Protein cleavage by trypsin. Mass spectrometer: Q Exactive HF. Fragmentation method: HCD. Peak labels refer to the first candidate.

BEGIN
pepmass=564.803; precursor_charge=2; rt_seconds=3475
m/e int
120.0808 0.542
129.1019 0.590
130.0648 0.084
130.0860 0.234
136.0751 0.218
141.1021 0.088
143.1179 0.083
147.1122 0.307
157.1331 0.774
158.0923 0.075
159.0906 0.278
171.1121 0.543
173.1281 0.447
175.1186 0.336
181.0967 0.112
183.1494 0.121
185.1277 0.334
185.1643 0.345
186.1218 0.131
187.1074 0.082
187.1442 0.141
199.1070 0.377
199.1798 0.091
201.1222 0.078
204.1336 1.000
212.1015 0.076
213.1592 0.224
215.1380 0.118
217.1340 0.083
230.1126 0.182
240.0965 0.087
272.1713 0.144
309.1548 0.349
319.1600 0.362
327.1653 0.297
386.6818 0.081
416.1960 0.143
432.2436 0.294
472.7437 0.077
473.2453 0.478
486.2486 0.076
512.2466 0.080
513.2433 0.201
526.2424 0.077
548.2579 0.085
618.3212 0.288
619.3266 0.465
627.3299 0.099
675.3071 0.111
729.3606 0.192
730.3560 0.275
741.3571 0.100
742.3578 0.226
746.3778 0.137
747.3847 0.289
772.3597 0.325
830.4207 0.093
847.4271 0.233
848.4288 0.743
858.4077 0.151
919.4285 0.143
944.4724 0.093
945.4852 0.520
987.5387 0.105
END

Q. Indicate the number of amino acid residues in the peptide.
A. 10 residues.

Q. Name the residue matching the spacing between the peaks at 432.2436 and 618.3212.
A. The step is 186.0776; tryptophan (W) has residue mass 186.0793 and matches it.

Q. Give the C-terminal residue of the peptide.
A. Lysine, K.

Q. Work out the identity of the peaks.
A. y1 +K = 147.1122 | y2 +G = 204.1336 | y3 +D = 319.1600 | y4 +L = 432.2436 | y5 +W = 618.3212 | y6 +Q = 746.3778 | y7 +T = 847.4271 | y8 +P = 944.4724 | y8^2 = 472.7437 | b2 +LA = 185.1277 | y1-H2O = 129.1019 | y1-NH3 = 130.0860 | y2-H2O = 186.1218 | y2-NH3 = 187.1074 | y6-NH3 = 729.3606 | a2 = 157.1331 | int(PTQ-H2O) = 309.1548 | int(PTQ) = 327.1653 | int(PTQW) = 513.2433 | int(PTQWLD) = 741.3571 | immonium W = 159.0906

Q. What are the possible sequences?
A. LAPTQWLDGK (secure, 99%)

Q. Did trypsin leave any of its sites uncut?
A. None were missed.